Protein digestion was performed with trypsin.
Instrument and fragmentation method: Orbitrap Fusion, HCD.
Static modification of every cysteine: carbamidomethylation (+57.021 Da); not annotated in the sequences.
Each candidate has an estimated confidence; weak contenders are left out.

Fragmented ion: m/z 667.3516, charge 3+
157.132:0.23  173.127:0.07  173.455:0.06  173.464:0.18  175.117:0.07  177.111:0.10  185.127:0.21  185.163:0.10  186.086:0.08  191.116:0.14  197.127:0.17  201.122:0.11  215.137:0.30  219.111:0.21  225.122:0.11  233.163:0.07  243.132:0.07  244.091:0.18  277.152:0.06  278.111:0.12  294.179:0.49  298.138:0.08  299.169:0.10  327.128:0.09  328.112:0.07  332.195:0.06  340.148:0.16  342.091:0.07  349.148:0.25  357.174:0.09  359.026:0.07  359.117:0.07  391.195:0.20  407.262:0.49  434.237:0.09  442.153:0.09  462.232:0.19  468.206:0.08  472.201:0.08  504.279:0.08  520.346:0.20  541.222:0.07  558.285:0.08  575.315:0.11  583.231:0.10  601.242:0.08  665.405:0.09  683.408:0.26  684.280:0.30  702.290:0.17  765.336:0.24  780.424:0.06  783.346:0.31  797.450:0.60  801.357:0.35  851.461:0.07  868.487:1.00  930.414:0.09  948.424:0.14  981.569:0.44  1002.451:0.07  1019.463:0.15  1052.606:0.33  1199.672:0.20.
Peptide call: ELDQDTVFALANYILFK
Chance of being right: 0.99
Could also be: n/a
Formula: C94H142N20O28
Monoisotopic mass: 1999.0302 Da
Matched intensity: 82%
Bonds covered: 12 of 16
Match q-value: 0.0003
Residues the ladder does not order: E1-L2, D3-D5, F16-K17
Peak assignments: {"int AL-CO": 157.132, "int TV-CO": 173.127, "int AL": 185.127, "int AN": 186.086, "int FA-CO": 191.116, "int TV": 201.122, "a2": 215.137, "int FA": 219.111, "b2-H2O": 225.122, "b2": 243.132, "int DQ": 244.091, "y2-NH3": 277.152, "int NY": 278.111, "y2": 294.179, "int LAN": 299.169, "int FAL": 332.195, "b3-H2O": 340.148, "int ANY": 349.148, "int LDQ": 357.174, "int DQD": 359.117, "int NYI": 391.195, "y3": 407.262, "int LANY": 462.232, "b4-H2O": 468.206, "int LDQD": 472.201, "int NYIL": 504.279, "y4": 520.346, "b5-H2O": 583.231, "b5": 601.242, "y5": 683.408, "b6-H2O": 684.280, "b6": 702.290, "y6-NH3": 780.424, "b7-H2O": 783.346, "y6": 797.450, "b7": 801.357, "y7-NH3": 851.461, "y7": 868.487, "b8-H2O": 930.414, "b8": 948.424, "y8": 981.569, "b9": 1019.463, "y9": 1052.606, "y10": 1199.672}